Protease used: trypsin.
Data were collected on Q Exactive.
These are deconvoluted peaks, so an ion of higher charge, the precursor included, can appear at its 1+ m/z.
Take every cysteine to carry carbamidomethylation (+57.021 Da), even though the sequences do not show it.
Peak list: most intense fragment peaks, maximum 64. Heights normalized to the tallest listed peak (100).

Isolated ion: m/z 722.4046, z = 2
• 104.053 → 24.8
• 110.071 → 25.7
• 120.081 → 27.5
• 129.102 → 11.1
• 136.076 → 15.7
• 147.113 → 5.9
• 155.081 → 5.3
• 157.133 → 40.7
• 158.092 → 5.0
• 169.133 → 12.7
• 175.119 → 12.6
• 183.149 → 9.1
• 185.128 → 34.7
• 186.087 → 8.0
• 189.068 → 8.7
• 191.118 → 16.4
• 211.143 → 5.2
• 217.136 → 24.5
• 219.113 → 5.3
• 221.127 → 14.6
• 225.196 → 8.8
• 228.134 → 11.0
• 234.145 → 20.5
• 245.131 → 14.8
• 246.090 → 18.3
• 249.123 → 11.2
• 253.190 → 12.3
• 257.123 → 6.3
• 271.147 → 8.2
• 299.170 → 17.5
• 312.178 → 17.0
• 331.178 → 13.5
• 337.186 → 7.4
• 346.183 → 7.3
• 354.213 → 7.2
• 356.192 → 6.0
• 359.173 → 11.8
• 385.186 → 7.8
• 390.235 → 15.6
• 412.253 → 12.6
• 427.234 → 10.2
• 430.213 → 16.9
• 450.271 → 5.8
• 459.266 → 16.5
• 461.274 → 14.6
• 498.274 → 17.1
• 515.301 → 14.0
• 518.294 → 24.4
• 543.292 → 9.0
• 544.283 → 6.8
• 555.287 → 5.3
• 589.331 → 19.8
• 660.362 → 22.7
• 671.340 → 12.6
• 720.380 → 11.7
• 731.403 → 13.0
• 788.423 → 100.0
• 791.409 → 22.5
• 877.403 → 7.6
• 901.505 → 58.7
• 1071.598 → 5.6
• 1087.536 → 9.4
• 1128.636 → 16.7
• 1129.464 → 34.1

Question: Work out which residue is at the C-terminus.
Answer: Lysine, K.

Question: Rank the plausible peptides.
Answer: ALMGGLLGAAAGAGVSK
Assignment confidence: very strong, 99%

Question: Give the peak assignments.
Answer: 104.05 imm. M, 129.10 y1-H2O, 147.11 y1, 157.13 a2, 185.13 b2, 186.09 int. GAG, 189.07 int. MG, 217.14 int. LM-CO, 228.13 int. GGL, 234.15 y2, 245.13 int. LM, 246.09 int. MGG, 257.12 int. AGAG, 359.17 int. LMGG, 390.24 y4, 430.21 b5, 461.27 y5, 515.30 a6, 518.29 y6, 543.29 b6, 589.33 y7, 660.36 y8, 731.40 y9, 788.42 y10, 901.51 y11, 1071.60 y13, 1128.64 y14

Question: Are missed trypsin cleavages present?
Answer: No, none.

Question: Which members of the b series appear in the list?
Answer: b2, b5 and b6.

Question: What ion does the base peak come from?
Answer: The ion y10 gives the peak at m/z 788.423; it corresponds to the last 10 residues (GAAAGAGVSK), charge 1+.